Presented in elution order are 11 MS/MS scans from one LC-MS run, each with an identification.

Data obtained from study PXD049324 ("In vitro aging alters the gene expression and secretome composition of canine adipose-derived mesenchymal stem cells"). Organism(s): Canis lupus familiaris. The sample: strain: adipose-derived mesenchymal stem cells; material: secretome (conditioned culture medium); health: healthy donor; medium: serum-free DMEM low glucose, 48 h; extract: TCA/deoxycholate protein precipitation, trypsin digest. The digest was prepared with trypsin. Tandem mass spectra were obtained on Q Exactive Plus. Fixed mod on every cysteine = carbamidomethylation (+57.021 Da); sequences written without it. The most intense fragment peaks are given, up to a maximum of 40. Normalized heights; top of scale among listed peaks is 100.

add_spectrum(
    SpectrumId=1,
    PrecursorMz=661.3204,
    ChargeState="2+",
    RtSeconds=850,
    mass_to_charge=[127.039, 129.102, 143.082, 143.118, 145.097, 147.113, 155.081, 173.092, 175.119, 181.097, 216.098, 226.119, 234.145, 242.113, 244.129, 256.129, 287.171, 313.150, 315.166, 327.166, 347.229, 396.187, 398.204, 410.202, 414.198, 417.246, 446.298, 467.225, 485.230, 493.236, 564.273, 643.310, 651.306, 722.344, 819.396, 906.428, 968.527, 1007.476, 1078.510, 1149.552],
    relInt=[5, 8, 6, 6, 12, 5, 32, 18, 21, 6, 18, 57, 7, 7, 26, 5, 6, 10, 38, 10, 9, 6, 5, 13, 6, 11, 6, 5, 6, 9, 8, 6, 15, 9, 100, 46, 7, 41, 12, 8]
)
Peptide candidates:
* ATAATSPASAGSSSR: high
Calculated mass: 1320.6270 Da | Cleavages seen: 10 of 14 | Protein: Microtubule-associated protein (MAP4, A0A8C0P3H4) | Position in protein: 2021-2035
Identified fragments: 143.082 is internal AA; 145.097 is a2; 155.081 is b2-H2O; 173.092 is b2; 175.119 is y1; 216.098 is internal SAG; 226.119 is b3-H2O; 244.129 is b3; 256.129 is internal SPA; 287.171 is a4; 315.166 is b4; 327.166 is internal PASA; 398.204 is b5-H2O; 410.202 is y9++; 493.236 is y5; 564.273 is y6; 651.306 is y7; 722.344 is y8; 819.396 is y9; 906.428 is y10; 1007.476 is y11; 1078.510 is y12; 1149.552 is y13

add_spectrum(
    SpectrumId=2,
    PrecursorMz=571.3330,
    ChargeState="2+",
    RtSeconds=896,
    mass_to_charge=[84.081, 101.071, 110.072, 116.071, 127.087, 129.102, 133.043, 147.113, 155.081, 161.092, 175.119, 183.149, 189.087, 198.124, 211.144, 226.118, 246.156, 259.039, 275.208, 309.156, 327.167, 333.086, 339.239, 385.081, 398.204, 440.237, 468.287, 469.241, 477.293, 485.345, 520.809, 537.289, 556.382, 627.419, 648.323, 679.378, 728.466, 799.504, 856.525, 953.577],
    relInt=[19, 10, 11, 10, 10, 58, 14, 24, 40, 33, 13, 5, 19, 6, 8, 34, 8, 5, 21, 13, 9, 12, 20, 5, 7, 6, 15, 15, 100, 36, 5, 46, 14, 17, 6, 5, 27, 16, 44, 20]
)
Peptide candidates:
* TSPGATAAPIKK: high
Calculated mass: 1140.6503 Da | Cleavages seen: 10 of 11
Identified fragments: 84.081 is immonium K-NH3; 127.087 is internal PG-CO; 129.102 is y1-H2O; 147.113 is y1; 155.081 is internal PG; 161.092 is a2; 183.149 is internal PI-CO; 189.087 is b2; 211.144 is internal PI; 226.118 is internal PGA; 275.208 is y2; 327.167 is internal PGAT; 339.239 is internal PIK; 398.204 is internal PGATA; 468.287 is y10-H2O++; 469.241 is internal PGATAA; 477.293 is y10++; 485.345 is y4; 520.809 is y11++; 556.382 is y5; 627.419 is y6; 728.466 is y7; 799.504 is y8; 856.525 is y9; 953.577 is y10

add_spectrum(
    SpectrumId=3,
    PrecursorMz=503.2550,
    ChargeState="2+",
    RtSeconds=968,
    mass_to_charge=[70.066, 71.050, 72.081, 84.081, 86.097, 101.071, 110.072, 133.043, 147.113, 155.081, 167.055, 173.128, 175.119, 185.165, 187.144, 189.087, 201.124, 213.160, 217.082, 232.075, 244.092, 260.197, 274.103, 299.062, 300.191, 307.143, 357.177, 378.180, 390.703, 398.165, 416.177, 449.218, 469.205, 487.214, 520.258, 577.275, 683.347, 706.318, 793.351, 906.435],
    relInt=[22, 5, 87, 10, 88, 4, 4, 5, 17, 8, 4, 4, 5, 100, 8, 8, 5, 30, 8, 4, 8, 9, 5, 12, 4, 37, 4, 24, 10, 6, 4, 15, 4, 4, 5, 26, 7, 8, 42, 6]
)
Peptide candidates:
* VLSEGAAACK: high
Calculated mass: 1004.4961 Da | Cleavages seen: 9 of 9 | Protein: Gamma-interferon-inducible lysosomal thiol reductase (IFI30, A0A8C0S129) | Position in protein: 36-45
Identified fragments: 72.081 is immonium V; 84.081 is immonium K-NH3; 86.097 is immonium L/I; 133.043 is immonium C(cam); 147.113 is y1; 173.128 is internal LS-CO; 185.165 is a2; 189.087 is internal SE-CO; 201.124 is internal LS; 213.160 is b2; 217.082 is internal SE; 232.075 is internal AC; 274.103 is internal SEG; 300.191 is b3; 307.143 is y2; 378.180 is y3; 449.218 is y4; 520.258 is y5; 577.275 is y6; 706.318 is y7; 793.351 is y8; 906.435 is y9

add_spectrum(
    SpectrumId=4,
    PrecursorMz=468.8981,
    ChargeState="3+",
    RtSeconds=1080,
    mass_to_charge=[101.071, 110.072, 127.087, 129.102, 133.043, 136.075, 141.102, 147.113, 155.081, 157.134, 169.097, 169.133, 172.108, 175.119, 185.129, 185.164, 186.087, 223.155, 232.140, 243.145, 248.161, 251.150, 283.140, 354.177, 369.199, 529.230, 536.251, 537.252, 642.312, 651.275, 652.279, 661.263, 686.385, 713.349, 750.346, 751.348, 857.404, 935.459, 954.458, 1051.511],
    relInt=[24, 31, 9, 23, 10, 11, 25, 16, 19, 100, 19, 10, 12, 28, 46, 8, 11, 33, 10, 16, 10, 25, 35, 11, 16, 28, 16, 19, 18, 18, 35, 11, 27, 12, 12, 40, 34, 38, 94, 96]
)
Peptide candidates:
* APGQPPGSALCHGR: high
Calculated mass: 1403.6728 Da | Cleavages seen: 10 of 13
Identified fragments: 101.071 is immonium Q; 110.072 is immonium H; 133.043 is immonium C(cam); 141.102 is a2; 169.097 is b2; 175.119 is y1; 232.140 is y2; 283.140 is internal PGQ; 354.177 is b4; 369.199 is y3; 529.230 is y4; 642.312 is y5; 713.349 is y6; 857.404 is y8; 954.458 is y9; 1051.511 is y10

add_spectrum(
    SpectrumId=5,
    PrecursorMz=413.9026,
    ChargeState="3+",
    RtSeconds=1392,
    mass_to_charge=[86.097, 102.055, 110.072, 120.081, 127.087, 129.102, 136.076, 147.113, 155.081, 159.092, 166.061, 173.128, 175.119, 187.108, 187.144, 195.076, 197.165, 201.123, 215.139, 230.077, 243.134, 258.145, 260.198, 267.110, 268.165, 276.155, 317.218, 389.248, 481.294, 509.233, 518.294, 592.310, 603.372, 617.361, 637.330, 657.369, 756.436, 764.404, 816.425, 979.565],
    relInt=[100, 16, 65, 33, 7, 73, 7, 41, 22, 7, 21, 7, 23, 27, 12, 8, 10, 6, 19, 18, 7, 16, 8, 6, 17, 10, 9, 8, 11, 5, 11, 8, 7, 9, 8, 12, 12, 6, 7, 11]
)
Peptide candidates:
* KIEEHLTLEK: fairly high
Calculated mass: 1238.6871 Da | Cleavages seen: 3 of 9
Identified fragments: 86.097 is immonium L/I; 102.055 is immonium E; 110.072 is immonium H; 129.102 is y1-H2O; 147.113 is y1; 258.145 is y2-H2O; 276.155 is y2; 509.233 is internal IEEH; 603.372 is y5; 637.330 is b5

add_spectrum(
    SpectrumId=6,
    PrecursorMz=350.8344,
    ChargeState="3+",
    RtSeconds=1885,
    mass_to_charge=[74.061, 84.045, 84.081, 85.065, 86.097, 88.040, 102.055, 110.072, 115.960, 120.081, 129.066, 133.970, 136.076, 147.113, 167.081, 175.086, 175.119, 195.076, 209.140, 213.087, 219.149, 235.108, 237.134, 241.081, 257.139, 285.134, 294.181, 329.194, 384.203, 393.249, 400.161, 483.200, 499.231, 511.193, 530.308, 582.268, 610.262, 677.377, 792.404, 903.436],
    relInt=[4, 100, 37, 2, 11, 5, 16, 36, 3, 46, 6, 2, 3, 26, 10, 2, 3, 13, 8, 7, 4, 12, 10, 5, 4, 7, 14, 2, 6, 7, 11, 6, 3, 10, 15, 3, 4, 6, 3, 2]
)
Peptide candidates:
* EEDFHVFK: high
Calculated mass: 1049.4818 Da | Cleavages seen: 6 of 7 | Protein: Complement C2 (C2, A0A8I3NQQ5) | Position in protein: 302-309
Identified fragments: 74.061 is y1++; 84.045 is immonium E-H2O; 84.081 is immonium K-NH3; 88.040 is immonium D; 102.055 is a1; 110.072 is immonium H; 120.081 is immonium F; 147.113 is y1; 241.081 is b2-H2O; 294.181 is y2; 384.203 is internal FHV; 393.249 is y3; 400.161 is internal DFH; 499.231 is internal DFHV; 530.308 is y4; 677.377 is y5; 792.404 is y6; 903.436 is y7-H2O

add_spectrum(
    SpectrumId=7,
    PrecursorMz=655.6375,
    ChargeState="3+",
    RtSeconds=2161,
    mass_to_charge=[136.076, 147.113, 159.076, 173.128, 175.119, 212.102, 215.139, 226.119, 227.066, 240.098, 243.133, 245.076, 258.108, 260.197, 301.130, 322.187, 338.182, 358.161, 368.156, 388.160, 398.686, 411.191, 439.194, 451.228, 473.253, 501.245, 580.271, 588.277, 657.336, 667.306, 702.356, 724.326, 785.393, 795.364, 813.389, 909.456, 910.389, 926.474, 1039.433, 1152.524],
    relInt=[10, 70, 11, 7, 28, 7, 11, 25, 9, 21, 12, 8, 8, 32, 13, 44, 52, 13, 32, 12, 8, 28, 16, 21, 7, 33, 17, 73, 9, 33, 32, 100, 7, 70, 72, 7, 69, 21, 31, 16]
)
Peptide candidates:
* SIHYSPQLEDAGSEEFR: high
Calculated mass: 1963.8912 Da | Cleavages seen: 13 of 16 | Protein: Basement membrane-specific heparan sulfate proteoglycan core protein (HSPG2, A0A8C0RAX9) | Position in protein: 13-29
Identified fragments: 136.076 is immonium Y; 173.128 is a2; 175.119 is y1; 215.139 is internal LE-CO; 226.119 is y3++; 227.066 is internal ED-H2O; 243.133 is internal LE; 245.076 is internal ED; 301.130 is internal HY; 322.187 is y2; 338.182 is b3; 358.161 is internal LED; 388.160 is internal HYS; 398.686 is b7-NH3++; 451.228 is y3; 473.253 is a4; 501.245 is b4; 580.271 is y4; 588.277 is b5; 667.306 is y5; 724.326 is y6; 785.393 is a7; 795.364 is y7; 813.389 is b7; 910.389 is y8; 926.474 is b8; 1039.433 is y9; 1152.524 is y10

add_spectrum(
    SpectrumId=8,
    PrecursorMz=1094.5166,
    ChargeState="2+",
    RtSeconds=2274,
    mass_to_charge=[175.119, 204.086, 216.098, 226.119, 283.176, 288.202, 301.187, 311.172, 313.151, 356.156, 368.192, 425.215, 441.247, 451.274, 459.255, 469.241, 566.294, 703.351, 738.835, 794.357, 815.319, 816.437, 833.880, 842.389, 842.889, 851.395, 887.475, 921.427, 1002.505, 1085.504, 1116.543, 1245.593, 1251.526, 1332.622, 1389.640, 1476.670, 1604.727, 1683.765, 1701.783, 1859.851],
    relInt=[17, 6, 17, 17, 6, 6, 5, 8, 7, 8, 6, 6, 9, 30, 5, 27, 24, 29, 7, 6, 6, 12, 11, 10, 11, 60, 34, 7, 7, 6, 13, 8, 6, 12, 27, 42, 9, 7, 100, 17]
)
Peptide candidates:
* GGTLGTPQSGSENDALHDYLR: high
Calculated mass: 2187.0192 Da | Cleavages seen: 16 of 20 | Protein: C-type lectin domain family 3 member B (CLEC3B, A0A8C0N269) | Position in protein: 102-122
Identified fragments: 175.119 is y1; 216.098 is b3; 226.119 is internal PQ; 288.202 is y2; 311.172 is b4-H2O; 313.151 is internal PQS; 368.192 is b5-H2O; 469.241 is b6-H2O; 566.294 is y4; 703.351 is y5; 738.835 is y13++; 794.357 is y14-NH3++; 816.437 is y6; 842.389 is y15-H2O++; 842.889 is y15-NH3++; 851.395 is y15++; 887.475 is y7; 921.427 is y17-H2O++; 1002.505 is y8; 1085.504 is prec-H2O++; 1116.543 is y9; 1245.593 is y10; 1332.622 is y11; 1389.640 is y12; 1476.670 is y13; 1604.727 is y14; 1683.765 is y15-H2O; 1701.783 is y15; 1859.851 is y17

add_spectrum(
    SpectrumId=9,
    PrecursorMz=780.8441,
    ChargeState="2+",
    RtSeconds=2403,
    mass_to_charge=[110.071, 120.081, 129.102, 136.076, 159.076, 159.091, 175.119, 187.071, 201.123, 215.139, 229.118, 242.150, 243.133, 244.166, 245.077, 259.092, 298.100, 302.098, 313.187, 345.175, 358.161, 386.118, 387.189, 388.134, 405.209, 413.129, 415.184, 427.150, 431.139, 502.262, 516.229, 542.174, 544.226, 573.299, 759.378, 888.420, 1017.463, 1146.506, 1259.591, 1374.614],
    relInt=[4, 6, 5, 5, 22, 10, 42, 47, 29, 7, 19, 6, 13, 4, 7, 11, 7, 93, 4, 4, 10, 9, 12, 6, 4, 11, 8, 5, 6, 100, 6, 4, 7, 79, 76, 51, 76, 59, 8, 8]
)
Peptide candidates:
* GEDLEEEWAPTER: high
Calculated mass: 1559.6740 Da | Cleavages seen: 10 of 12
Identified fragments: 159.076 is a2; 159.091 is immonium W; 175.119 is y1; 187.071 is b2; 201.123 is internal DL-CO; 215.139 is internal LE-CO; 229.118 is internal DL; 243.133 is internal LE; 245.077 is internal ED; 259.092 is internal EE; 302.098 is b3; 358.161 is internal EDL; 387.189 is a4; 388.134 is internal EEE; 405.209 is y3; 415.184 is b4; 502.262 is y4; 516.229 is a5; 544.226 is b5; 573.299 is y5; 759.378 is y6; 888.420 is y7; 1017.463 is y8; 1146.506 is y9; 1259.591 is y10; 1374.614 is y11

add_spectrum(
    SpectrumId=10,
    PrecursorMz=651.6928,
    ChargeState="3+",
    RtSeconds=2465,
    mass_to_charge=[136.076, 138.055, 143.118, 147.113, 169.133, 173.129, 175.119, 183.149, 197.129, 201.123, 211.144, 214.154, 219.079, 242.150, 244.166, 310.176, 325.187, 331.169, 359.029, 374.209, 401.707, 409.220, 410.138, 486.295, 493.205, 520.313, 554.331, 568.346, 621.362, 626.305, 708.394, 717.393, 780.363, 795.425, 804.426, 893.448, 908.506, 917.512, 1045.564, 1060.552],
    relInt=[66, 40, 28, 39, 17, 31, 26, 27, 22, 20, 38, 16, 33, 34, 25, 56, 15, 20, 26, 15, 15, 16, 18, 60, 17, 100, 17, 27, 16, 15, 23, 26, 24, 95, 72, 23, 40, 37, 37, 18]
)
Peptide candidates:
* KPVAGTYSLQISSTPLYK: high
Calculated mass: 1952.0619 Da | Cleavages seen: 11 of 17
Identified fragments: 136.076 is immonium Y; 147.113 is y1; 169.133 is internal PV-CO; 173.129 is internal SL-CO; 183.149 is internal PL-CO; 197.129 is internal PV; 201.123 is internal SL; 211.144 is internal PL; 214.154 is internal LQ-CO; 242.150 is internal LQ; 310.176 is y2; 325.187 is internal PVAG; 374.209 is internal PLY; 520.313 is y4; 554.331 is b6; 621.362 is y5; 708.394 is y6; 717.393 is b7; 795.425 is y7; 804.426 is b8; 908.506 is y8; 917.512 is b9; 1045.564 is b10

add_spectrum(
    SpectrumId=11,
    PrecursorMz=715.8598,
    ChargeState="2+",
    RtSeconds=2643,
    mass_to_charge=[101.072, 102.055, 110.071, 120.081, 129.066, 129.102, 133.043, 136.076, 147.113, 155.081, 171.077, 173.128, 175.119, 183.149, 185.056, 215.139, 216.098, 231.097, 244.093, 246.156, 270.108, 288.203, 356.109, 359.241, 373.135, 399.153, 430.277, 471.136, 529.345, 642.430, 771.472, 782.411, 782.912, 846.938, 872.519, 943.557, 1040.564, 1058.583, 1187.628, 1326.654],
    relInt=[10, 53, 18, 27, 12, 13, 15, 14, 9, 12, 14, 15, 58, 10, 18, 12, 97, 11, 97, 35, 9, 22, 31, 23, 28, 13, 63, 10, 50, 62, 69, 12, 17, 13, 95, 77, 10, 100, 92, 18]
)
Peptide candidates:
* NEEDATELVALAR: high
Calculated mass: 1429.7049 Da | Cleavages seen: 11 of 12
Identified fragments: 102.055 is immonium E; 175.119 is y1; 216.098 is a2; 231.097 is internal TE; 244.093 is b2; 246.156 is y2; 356.109 is b3-NH3; 359.241 is y3; 373.135 is b3; 430.277 is y4; 471.136 is b4-NH3; 529.345 is y5; 642.430 is y6; 771.472 is y7; 872.519 is y8; 943.557 is y9; 1040.564 is y10-H2O; 1058.583 is y10; 1187.628 is y11